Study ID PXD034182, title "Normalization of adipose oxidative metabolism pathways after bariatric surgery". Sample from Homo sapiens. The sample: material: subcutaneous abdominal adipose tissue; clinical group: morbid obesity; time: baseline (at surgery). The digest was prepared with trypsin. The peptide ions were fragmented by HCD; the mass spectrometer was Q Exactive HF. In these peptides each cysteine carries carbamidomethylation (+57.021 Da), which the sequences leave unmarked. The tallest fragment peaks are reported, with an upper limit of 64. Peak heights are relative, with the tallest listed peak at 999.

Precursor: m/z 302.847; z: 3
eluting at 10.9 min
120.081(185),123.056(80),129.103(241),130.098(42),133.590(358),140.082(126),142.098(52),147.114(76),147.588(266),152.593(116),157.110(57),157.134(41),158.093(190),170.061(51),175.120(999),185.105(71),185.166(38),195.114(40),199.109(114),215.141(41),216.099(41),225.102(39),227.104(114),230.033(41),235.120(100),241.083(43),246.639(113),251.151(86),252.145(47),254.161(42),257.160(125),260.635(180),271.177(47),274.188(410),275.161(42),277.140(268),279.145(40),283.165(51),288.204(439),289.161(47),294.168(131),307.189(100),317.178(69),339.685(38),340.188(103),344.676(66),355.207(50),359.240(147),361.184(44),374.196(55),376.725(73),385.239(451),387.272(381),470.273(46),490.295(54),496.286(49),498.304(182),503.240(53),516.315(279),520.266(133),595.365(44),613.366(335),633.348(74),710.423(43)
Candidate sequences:
  KLM[Oxidation]MLVR	weak, 55%
  KLMM[Oxidation]LVR	weak, 40%
From protein: Zinc finger SWIM domain-containing protein 6 (ZSWIM6, Q9HCJ5)
Residues: 1205-1211
Taxon: Homo sapiens
Precursor neutral mass: 905.519 Da
Peak labels (top candidate):
120.081(185) = unassigned,123.056(80) = unassigned,129.103(241) = unassigned,130.098(42) = unassigned,133.590(358) = unassigned,140.082(126) = unassigned,142.098(52) = unassigned,147.114(76) = unassigned,147.588(266) = unassigned,152.593(116) = unassigned,157.110(57) = y(1)-18,157.134(41) = unassigned,158.093(190) = y(1)-17,170.061(51) = unassigned,175.120(999) = y(1),185.105(71) = unassigned,185.166(38) = unassigned,195.114(40) = b(3)^2,199.109(114) = unassigned,215.141(41) = unassigned,216.099(41) = unassigned,225.102(39) = unassigned,227.104(114) = unassigned,230.033(41) = unassigned,235.120(100) = unassigned,241.083(43) = unassigned,246.639(113) = unassigned,251.151(86) = unassigned,252.145(47) = unassigned,254.161(42) = unassigned,257.160(125) = y(2)-17,260.635(180) = b(4)^2,271.177(47) = unassigned,274.188(410) = y(2),275.161(42) = unassigned,277.140(268) = unassigned,279.145(40) = unassigned,283.165(51) = unassigned,288.204(439) = unassigned,289.161(47) = unassigned,294.168(131) = unassigned,307.189(100) = unassigned,317.178(69) = b(5)^2,339.685(38) = unassigned,340.188(103) = unassigned,344.676(66) = unassigned,355.207(50) = unassigned,359.240(147) = unassigned,361.184(44) = unassigned,374.196(55) = unassigned,376.725(73) = unassigned,385.239(451) = unassigned,387.272(381) = y(3),470.273(46) = unassigned,490.295(54) = unassigned,496.286(49) = unassigned,498.304(182) = unassigned,503.240(53) = b(4)-17,516.315(279) = unassigned,520.266(133) = b(4),595.365(44) = unassigned,613.366(335) = unassigned,633.348(74) = b(5),710.423(43) = unassigned